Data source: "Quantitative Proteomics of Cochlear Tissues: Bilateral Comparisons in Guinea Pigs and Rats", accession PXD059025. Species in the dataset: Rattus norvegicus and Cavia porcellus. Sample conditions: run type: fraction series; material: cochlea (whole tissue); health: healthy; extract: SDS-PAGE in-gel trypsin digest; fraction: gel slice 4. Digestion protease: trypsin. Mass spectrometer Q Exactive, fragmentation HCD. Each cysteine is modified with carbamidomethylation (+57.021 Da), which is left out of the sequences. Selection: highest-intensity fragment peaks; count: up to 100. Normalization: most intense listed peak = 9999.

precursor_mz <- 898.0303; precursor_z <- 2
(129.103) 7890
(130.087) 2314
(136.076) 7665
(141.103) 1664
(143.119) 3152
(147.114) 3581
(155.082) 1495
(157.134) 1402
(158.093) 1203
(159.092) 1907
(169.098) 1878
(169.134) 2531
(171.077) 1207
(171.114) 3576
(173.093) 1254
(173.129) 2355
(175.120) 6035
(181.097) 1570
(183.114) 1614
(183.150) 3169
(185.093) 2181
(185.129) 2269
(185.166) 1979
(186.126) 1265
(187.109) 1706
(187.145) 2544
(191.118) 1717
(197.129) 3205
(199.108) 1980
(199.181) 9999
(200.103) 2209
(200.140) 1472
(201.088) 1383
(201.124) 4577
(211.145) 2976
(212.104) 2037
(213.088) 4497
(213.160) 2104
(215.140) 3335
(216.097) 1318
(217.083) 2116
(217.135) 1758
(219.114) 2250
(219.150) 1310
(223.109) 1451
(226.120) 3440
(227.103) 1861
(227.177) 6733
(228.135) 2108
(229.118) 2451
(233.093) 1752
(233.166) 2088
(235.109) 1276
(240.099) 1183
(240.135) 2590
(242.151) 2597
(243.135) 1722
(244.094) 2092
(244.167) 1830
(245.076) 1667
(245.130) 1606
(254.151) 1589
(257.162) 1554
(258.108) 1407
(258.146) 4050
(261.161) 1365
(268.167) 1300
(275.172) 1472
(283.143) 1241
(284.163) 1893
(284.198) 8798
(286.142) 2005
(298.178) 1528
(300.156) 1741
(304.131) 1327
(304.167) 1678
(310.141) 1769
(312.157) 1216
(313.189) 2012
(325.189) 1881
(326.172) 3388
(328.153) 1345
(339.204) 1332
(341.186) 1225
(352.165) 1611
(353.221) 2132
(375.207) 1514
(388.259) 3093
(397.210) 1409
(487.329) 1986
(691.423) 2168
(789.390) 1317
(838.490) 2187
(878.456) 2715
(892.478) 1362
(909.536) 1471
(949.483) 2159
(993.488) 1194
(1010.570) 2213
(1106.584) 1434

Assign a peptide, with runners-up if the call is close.
  IIGISTSLTAFGFVLQK (confidence 99%)

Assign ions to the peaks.
129.103 y1-H2O, 130.087 y1-NH3, 147.114 y1, 199.181 a2, 227.177 b2, 257.162 y2-H2O, 258.146 y2-NH3, 275.172 y2, 284.198 b3, 304.167 GFV internal, 352.165 FGF internal, 388.259 y3, 487.329 y4, 691.423 y6, 838.490 y7, 909.536 y8, 1010.570 y9

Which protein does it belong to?
Amine oxidase (MAOA, H0UVA2, Cavia porcellus), residues 438 to 454.